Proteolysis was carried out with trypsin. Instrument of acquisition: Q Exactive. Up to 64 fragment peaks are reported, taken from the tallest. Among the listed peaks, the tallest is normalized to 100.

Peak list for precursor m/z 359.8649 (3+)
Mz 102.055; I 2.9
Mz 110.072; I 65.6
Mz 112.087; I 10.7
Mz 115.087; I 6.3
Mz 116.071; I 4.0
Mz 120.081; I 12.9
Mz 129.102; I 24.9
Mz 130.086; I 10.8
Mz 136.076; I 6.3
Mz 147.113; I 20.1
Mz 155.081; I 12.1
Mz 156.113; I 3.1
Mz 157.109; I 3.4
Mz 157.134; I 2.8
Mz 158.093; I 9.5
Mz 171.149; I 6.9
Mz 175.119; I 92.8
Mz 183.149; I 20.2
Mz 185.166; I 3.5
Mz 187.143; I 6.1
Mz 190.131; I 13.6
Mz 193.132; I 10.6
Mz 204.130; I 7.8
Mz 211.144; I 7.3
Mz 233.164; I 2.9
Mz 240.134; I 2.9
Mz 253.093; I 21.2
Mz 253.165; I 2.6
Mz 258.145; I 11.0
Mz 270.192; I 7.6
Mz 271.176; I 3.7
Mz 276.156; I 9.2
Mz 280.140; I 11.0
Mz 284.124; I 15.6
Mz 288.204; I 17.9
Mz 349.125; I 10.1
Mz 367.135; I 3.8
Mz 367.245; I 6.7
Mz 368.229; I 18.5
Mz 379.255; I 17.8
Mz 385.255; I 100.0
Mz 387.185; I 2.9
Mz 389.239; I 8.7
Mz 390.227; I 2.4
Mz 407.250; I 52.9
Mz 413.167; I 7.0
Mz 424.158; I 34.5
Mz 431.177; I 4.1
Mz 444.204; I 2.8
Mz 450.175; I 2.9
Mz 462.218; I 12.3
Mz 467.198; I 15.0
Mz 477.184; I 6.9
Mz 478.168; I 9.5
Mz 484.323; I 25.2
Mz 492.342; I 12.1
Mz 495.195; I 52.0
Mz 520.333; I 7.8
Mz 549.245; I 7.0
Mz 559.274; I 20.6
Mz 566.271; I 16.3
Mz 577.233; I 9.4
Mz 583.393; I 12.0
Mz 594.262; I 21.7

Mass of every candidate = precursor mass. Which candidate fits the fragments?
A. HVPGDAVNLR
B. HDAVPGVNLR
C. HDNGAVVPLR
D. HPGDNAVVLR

Answer: C (HDNGAVVPLR).

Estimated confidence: 99%
Peaks accounted for: 175.119 = y1 | 288.204 = y2 | 385.255 = y3 | 193.132 = y3++ | 484.323 = y4 | 583.393 = y5 | 253.093 = b2 | 367.135 = b3 | 424.158 = b4 | 495.195 = b5 | 594.262 = b6 | 157.109 = y1-H2O | 158.093 = y1-NH3 | 270.192 = y2-H2O | 271.176 = y2-NH3 | 367.245 = y3-H2O | 368.229 = y3-NH3 | 349.125 = b3-H2O | 477.184 = b5-H2O | 478.168 = b5-NH3 | 577.233 = b6-NH3 | 387.185 = b8-NH3++ | 467.198 = a5 | 566.271 = a6 | 183.149 = int. PL-CO | 211.144 = int. PL | 110.072 = immonium H | 112.087 = immonium R-NH3